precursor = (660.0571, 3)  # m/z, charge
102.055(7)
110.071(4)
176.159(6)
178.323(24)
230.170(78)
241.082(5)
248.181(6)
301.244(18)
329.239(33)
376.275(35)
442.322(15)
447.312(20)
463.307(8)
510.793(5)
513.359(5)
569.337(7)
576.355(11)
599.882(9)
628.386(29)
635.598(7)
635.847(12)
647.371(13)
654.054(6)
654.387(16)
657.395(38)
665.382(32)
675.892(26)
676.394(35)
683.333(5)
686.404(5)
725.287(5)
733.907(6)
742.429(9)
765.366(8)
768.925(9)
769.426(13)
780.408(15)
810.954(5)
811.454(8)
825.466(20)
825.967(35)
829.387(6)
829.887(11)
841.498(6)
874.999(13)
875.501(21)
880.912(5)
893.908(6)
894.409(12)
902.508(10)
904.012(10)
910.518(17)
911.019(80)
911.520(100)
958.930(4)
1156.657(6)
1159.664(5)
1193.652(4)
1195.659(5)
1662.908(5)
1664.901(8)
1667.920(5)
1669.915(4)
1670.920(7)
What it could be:
- [TMT6plex]-VIADNVK[TMT6plex]DW[Oxidation]SK[TMT6plex] (prob. 90%)
Molecular formula: C81[13C]12H151N18[15N]3O25
Theoretical neutral mass: 1977.1504 Da
Mass error: -0.5 ppm
Matched intensity: 51%
Bonds covered: 10 of 10
Source protein: Triosephosphate isomerase (Tpi1, P17751)
Residues: 150-160
Assigned peaks: 230.17 (tag ion), 301.24 (a1+), 329.24 (b1+), 376.28 (y1+), 442.32 (b2+), 463.31 (y2+), 513.36 (b3+), 569.34 (y5++), 599.88 (b7++), 628.39 (b4+), 647.37 (y3-H2O+), 654.05 (p-H2O+++), 654.39 (p-NH3+++), 657.40 (b8++), 665.38 (y3+), 675.89 (y7++), 676.39 (y7++ M+1), 686.40 (int DNVK[TMT6plex]), 742.43 (b5+), 768.93 (y9++), 769.43 (y9++ M+1), 780.41 (y4+), 825.47 (y10++), 825.97 (y10++ M+1), 841.50 (b6+)

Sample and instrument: Source species: Mus musculus. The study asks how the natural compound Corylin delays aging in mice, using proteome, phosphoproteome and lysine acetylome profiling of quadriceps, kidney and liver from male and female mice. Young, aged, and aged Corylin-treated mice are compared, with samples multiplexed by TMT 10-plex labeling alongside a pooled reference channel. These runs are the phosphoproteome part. Sample conditions: strain: C57BL/6J; material: quadriceps muscle; extract: TiO2 phosphopeptide enrichment (acetyl-lysine flow-through); sex: female; mixed groups: young, aged, aged + Corylin, pooled reference. Digestion enzyme: trypsin. Note that the instrument was Orbitrap Fusion Lumos.